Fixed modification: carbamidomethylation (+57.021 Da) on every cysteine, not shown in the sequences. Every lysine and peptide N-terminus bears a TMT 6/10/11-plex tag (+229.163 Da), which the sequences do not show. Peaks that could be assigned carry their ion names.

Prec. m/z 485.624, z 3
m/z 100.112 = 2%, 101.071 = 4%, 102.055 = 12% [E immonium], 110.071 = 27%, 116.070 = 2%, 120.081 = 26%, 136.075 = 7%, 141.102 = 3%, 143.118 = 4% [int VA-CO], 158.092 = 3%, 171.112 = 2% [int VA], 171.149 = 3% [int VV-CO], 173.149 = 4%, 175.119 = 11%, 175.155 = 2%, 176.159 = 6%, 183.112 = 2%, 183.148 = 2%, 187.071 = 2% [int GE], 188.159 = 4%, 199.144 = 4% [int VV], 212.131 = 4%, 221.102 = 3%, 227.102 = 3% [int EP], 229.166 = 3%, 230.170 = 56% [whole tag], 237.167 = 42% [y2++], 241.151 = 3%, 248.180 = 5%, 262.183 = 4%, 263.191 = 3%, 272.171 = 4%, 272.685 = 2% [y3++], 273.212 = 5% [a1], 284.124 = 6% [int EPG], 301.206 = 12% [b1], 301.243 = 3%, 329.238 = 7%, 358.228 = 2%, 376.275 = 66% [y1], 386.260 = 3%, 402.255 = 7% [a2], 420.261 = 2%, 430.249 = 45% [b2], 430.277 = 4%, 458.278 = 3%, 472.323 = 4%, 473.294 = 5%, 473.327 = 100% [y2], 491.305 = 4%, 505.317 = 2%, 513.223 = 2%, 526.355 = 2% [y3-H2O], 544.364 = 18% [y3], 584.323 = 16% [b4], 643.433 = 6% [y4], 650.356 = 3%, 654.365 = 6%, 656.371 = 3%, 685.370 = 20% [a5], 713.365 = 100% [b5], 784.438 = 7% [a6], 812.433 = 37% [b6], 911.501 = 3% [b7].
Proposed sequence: AEPGEVVAPK 0.99
Intensity explained: 76% | Bonds covered: 8 of 9 | Precursor neutral mass: 1453.850 Da

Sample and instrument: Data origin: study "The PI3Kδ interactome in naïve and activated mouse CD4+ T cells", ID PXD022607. Taxonomy: Mus musculus. The sample: material: CD4+ T cell blasts; extract: streptavidin affinity purification; mixed: p110δ-AviTag vs control pull-down, unstimulated vs TCR-stimulated. The proteins underwent trypsin digestion. Data were collected with HCD fragmentation on Q Exactive Plus.